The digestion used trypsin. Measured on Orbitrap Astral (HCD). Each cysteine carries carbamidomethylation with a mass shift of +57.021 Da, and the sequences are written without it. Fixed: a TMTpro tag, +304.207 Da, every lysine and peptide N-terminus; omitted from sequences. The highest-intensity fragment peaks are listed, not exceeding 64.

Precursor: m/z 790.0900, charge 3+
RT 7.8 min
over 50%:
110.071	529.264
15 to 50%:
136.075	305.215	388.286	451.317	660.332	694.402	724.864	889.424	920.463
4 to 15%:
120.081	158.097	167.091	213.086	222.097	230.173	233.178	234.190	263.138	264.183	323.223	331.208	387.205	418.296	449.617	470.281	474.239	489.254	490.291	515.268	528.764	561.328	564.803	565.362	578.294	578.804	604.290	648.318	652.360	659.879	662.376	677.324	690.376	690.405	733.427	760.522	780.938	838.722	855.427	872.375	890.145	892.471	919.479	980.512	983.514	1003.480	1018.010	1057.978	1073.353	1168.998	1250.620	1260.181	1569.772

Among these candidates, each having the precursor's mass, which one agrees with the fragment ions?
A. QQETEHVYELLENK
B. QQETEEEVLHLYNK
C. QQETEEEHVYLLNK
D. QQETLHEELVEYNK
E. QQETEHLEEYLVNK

QQETEHVYELLENK, choice A. Count of matched b and y ions: 10 for A, 5 for B, 5 for C, 4 for D and 6 for E.

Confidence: 99%
What each peak is: H immonium at 110.07 | Y immonium at 136.08 | internal VY at 263.14 | whole tag at 305.22 | y1 at 451.32 | b6^2 at 529.26 | b2 at 561.33 | y2 at 565.36 | b7^2 at 578.80 | b8^2 at 660.33 | a3 at 662.38 | b3 at 690.38 | y3 at 694.40 | b9^2 at 724.86 | a5 at 892.47 | b5 at 920.46